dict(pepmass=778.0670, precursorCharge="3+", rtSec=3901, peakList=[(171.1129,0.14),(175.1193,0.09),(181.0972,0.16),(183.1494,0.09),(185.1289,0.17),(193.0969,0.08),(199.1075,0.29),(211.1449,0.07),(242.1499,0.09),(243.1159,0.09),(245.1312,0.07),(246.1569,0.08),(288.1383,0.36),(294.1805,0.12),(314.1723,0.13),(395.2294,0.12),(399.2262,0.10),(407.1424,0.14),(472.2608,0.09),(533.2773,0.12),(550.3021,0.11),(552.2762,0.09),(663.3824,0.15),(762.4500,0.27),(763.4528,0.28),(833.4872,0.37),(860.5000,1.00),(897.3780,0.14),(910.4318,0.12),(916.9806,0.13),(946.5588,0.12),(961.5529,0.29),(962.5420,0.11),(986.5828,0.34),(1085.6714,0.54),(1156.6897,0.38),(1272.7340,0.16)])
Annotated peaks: 175.12 [y1] | 246.16 [y2] | 763.45 [y7] | 860.50 [y8] | 961.55 [y9] | 1272.73 [y12] | 407.14 [b3] | 897.38 [b7] | 242.15 [AVA internal]
Proposed sequence: VC[Carbamidomethyl]M[Oxidation]VYDLYPTLTPLAVAYAR - good
Modified residues: carbamidomethylation on C2 and oxidation on M3 | Calculated monoisotopic mass: 2331.1643 Da | Matched intensity: 31% | Source protein: Bifunctional purine biosynthesis protein ATIC (Atic, Q9CWJ9) | Location: 286-305 | Taxon: Mus musculus

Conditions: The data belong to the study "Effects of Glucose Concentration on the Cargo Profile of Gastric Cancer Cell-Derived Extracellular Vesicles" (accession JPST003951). Taxonomy: Mus musculus. Recorded for this sample: strain: GAN-KP gastric cancer cells; material: extracellular vesicles from conditioned medium. The proteins underwent trypsin digestion. Data acquired on Q Exactive.